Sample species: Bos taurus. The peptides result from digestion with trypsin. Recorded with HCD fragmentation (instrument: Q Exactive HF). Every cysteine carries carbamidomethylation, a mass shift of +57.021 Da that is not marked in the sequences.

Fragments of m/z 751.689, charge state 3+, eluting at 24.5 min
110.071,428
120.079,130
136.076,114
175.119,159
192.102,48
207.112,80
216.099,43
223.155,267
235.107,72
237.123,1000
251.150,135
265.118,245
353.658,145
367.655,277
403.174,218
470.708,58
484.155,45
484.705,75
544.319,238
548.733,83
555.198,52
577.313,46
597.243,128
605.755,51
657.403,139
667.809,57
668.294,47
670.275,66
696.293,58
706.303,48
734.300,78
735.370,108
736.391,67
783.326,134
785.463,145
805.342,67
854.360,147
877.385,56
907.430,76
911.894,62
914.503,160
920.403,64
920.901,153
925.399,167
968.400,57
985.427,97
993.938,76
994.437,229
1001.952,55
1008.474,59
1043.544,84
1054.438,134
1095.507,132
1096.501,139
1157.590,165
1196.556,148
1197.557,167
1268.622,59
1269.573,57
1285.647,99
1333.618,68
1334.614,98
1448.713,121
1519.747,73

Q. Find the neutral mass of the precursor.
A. With 1.00728 as the proton mass, (m/z − 1.00728) × 3 = 2252.045 Da.

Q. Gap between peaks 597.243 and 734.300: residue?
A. The gap amounts to 137.057; the matching residue is histidine (H) at residue mass 137.059.

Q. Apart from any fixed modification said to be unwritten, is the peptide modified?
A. No, there is none to report.

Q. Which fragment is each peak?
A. 175.119 [y1 +R], 544.319 [y5], 657.403 [y6 +I], 785.463 [y7 +Q], 914.503 [y8 +E], 1043.544 [y9 +E], 1157.590 [y10 +N], 1285.647 [y11 +Q], 1448.713 [y12 +Y], 1519.747 [y13 +A], 1001.952 [y17^2], 251.150 [b2 +HI], 597.243 [b5 +DCA], 734.300 [b6 +H], 367.655 [b6^2], 805.342 [b7 +A], 403.174 [b7^2], 968.400 [b8 +Y], 484.705 [b8^2], 548.733 [b9^2 +Q], 605.755 [b10^2 +N], 670.275 [b11^2 +E], 1268.622 [y11-NH3], 223.155 [a2], 706.303 [a6], 110.071 [imm H], 136.076 [imm Y]

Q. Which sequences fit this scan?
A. HIDCAHAYQNEEQIGQAIR
P(correct): 99%
Apparently also in the isolation window: FSSQEAASSFGDDR, 2+, precursor 752.32. Ions: 235.107 [b2], 696.293 [y6], 783.326 [y7], 854.360 [y8], 925.399 [y9], 1054.438 [y10]